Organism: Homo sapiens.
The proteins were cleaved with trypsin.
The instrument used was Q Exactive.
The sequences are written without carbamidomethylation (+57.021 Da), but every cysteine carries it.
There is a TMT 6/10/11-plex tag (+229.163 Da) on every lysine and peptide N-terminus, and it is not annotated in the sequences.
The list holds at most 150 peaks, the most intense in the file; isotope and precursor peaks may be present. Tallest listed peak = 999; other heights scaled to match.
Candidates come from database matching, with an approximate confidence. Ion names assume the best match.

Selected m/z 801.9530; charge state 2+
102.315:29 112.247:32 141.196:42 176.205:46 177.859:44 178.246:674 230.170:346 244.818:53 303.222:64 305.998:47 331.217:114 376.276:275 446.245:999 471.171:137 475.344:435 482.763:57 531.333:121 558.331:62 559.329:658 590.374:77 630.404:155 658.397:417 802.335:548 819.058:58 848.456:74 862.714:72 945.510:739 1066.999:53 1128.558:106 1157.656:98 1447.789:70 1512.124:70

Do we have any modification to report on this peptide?
Negative.

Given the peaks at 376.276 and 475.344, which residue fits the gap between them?
Difference 99.068, in line with valine (V) (residue mass 99.068).

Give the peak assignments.
b2	446.25
y6	945.51
b3	559.33
y2	475.34
b4	658.40
whole tag	230.17
y1	376.28
a4	630.40
int(PEED)	471.17
a3	531.33
b1	331.22
b8	1128.56
y8	1157.66
y3	590.37
y5	848.46
a1	303.22

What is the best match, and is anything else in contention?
{"TDLVPEEDVK": "high, 99%"}

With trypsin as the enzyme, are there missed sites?
Zero.